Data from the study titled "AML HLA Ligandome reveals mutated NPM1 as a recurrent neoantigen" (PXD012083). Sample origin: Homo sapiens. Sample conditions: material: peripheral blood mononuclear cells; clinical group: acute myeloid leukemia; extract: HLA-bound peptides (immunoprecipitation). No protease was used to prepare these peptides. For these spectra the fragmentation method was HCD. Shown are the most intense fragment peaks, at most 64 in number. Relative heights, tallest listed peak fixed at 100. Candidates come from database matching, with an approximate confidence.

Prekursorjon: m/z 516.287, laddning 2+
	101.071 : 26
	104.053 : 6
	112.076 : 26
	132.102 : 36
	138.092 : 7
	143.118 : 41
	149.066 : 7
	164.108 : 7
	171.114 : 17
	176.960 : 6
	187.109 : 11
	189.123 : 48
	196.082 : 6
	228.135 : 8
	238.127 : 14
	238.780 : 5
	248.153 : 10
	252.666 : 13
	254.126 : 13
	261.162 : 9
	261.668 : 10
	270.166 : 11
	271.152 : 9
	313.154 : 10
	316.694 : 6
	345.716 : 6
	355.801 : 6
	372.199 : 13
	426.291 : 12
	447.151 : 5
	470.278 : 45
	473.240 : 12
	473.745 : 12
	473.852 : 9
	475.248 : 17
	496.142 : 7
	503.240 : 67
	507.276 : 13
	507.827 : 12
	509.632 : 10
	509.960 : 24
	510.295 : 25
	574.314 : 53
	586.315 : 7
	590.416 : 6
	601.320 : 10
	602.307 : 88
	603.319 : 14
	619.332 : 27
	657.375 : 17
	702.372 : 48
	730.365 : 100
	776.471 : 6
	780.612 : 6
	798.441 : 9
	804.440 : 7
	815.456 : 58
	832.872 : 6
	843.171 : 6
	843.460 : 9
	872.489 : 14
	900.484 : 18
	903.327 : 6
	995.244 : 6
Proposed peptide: NRTMVQLGI 0.99
Elemental formula: C43H78N14O13S
Monoisotopic mass: 1030.5593 Da
Intensity explained: 53%
Bonds covered: 7 of 8
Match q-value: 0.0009
Observed mass: 1030.559 Da
Explained peaks: 730.365 b6; 602.307 b5; 503.240 b4; 815.456 a7; 574.314 a5; 189.123 y2; 702.372 a6; 132.102 y1; 101.071 imm Q; 475.248 a4; 171.114 y2-H2O; 507.276 precursor-H2O^2+; 372.199 b3; 254.126 b2-NH3; 271.152 b2; 843.460 b7; 104.053 imm M